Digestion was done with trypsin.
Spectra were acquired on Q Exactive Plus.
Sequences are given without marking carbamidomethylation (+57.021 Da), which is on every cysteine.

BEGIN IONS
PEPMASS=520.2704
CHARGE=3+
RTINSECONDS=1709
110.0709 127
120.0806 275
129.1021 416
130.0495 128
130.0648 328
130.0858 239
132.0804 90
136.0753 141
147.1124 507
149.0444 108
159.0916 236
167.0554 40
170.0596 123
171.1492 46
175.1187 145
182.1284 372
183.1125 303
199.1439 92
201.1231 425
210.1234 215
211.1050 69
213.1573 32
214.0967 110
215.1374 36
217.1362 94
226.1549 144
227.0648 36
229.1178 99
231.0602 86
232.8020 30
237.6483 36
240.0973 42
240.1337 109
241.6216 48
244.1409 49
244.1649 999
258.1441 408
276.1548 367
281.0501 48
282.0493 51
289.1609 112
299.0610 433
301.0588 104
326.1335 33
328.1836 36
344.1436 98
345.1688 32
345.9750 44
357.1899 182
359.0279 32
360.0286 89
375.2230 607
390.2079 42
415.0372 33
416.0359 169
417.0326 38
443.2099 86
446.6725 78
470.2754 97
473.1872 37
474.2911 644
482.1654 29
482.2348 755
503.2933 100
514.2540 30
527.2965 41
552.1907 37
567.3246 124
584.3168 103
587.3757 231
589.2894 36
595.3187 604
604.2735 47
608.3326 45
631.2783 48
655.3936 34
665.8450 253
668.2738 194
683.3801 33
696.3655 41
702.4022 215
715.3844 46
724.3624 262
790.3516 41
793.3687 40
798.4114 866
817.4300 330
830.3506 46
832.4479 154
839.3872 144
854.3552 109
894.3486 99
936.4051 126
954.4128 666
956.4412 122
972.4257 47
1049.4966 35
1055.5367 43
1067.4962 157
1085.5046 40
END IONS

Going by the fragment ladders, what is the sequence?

With a charge of 3+, the precursor at m/z 520.2704 amounts to 1557.789 Da as a neutral molecule.

y ladder, starting at 19.018 for water plus a proton, read from the C-terminus:
y1 147.1124: +128.0946 = K
y2 276.1548: +129.0424 = E
y3 375.2230: +99.0682 = V
y4 474.2911: +99.0681 = V
y5 587.3757: +113.0846 = L/I
y6 702.4022: +115.0265 = D
y7 817.4300: +115.0278 = D
The last y ion falls 741.37 short of MH+, which corresponds to a stretch that the mass alone does not identify

b series, read from the N-terminus, beginning at a proton (1.007):
b2 229.1178: +228.1105 = a gap that fits D + L/I, or E + V, or M + P (order open)
b3 344.1436: +115.0258 = D
b ion 972.4257: +628.2821 = a stretch that the mass alone does not identify
b ion 1085.5046: +113.0789 = L/I

b 344.1436 plus y 817.4300 differs from the neutral mass plus two protons by 398.23 = a stretch that the mass alone does not identify

The steps fix <gap 228.1105>D<gap 398.23>DDLVVEK, where a mass stands for residues that they leave open. Leu and Ile weigh the same, so both are written L.

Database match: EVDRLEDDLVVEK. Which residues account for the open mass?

228.1105 Da is EV, whose residues add up to 228.111.
398.23 Da is RLE, whose residues add up to 398.228.
Calculated mass 1557.789 Da; observed 1557.789 Da.

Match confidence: 99%
Marked peaks: y1-H2O 129.1021; y1-NH3 130.0858; y1 147.1124; internal VV-CO 171.1492; internal VV 199.1439; a2 201.1231; b2-H2O 211.1050; internal LV 213.1573; b2 229.1178; internal DD 231.0602; y4(2+) 237.6483; b4-H2O(2+) 241.6216; y2-H2O 258.1441; y2 276.1548; b3-H2O 326.1335; internal DLV 328.1836; b3 344.1436; y3 375.2230; internal DDLV 443.2099; internal LEDD 473.1872; y4 474.2911; b4-H2O 482.2348; y5 587.3757; b5-H2O 595.3187; y10(2+) 608.3326; y11(2+) 665.8450; y6 702.4022; y12(2+) 715.3844; b6-H2O 724.3624; y7 817.4300; b7-H2O 839.3872; b8-H2O 954.4128; b8 972.4257; b9-H2O 1067.4962; b9 1085.5046